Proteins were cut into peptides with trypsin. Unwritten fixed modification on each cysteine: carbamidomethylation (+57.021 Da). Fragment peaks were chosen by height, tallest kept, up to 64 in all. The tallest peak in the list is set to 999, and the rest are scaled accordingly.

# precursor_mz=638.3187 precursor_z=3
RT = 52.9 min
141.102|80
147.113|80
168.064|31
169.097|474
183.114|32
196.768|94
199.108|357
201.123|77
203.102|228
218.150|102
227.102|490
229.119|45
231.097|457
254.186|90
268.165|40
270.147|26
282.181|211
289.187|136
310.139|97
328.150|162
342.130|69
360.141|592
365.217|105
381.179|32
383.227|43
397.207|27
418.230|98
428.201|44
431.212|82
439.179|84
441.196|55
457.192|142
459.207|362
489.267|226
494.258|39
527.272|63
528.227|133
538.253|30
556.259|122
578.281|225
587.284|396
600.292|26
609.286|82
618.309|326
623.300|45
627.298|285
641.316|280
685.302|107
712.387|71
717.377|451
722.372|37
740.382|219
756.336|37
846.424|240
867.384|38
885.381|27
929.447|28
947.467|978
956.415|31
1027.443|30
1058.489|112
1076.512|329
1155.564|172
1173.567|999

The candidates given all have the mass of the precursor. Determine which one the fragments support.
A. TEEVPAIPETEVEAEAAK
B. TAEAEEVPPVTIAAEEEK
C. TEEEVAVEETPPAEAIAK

Pick A, TEEVPAIPETEVEAEAAK.

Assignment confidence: 0.99
What each peak is: y1+ (147.113), y2+ (218.150), y3+ (289.187), y4+ (418.230), y5+ (489.267), y6+ (618.309), y7+ (717.377), y8+ (846.424), y9+ (947.467), y10+ (1076.512), y11+ (1173.567), y11++ (587.284), b2+ (231.097), b3+ (360.141), b4+ (459.207), b5+ (556.259), b6+ (627.298), b7+ (740.382), y2-NH3+ (201.123), y11-H2O++ (578.281), b3-H2O+ (342.130), b4-H2O+ (441.196), b5-H2O+ (538.253), b6-H2O+ (609.286), b7-H2O+ (722.372), a2+ (203.102), a4+ (431.212), a7+ (712.387), int. PA-CO (141.102), int. PA (169.097), int. PE-CO (199.108), int. PE (227.102), int. EV (229.119), int. VPA (268.165), int. PAI (282.181), int. PET-H2O (310.139), int. PET (328.150), int. EVPA (397.207), int. PETE (457.192), int. PETEVE (685.302)